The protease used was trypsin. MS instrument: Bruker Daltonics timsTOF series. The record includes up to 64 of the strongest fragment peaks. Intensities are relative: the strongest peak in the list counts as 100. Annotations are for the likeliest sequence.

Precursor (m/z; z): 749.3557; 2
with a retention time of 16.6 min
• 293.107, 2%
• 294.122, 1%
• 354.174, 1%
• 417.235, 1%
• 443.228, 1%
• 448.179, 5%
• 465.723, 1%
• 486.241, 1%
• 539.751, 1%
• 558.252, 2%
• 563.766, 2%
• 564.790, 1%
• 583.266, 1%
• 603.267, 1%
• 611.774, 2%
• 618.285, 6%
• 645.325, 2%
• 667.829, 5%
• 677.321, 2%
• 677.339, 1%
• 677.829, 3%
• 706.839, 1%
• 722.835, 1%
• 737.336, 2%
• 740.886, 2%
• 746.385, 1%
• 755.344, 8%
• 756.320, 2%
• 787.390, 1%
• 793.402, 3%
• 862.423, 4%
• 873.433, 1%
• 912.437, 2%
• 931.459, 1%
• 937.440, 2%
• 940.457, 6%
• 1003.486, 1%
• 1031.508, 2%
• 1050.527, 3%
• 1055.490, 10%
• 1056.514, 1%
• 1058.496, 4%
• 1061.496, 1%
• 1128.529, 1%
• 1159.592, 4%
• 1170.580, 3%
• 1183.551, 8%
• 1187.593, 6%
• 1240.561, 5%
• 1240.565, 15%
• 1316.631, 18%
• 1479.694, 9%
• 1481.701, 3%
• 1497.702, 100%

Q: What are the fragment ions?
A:
y2-H2O+ 293.11
b5-H2O+ 354.17
b6+ 443.23
y3+ 448.18
b7+ 558.25
y10++ 563.77
y11-H2O++ 583.27
y12-H2O++ 611.77
y5+ 618.29
y13++ 677.34
y6-H2O+ 737.34
y6+ 755.34
b10-H2O+ 862.42
b11+ 937.44
y8+ 940.46
b12+ 1050.53
y9+ 1055.49
a13+ 1159.59
b13-NH3+ 1170.58
y11+ 1183.55
b13+ 1187.59
y12+ 1240.57
b14+ 1316.63
parent+ 1497.70

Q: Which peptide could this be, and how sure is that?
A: SGIGGADGKHGLHEY (prob. 0.99)

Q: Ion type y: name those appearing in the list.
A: y3, y5, y6, y8, y9, y10, y11, y12 and y13.

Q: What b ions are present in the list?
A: b6, b7, b11, b12, b13 and b14.

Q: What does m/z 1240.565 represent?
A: m/z 1240.565 represents y12+, namely the last 12 residues (GGADGKHGLHEY), charge 1+.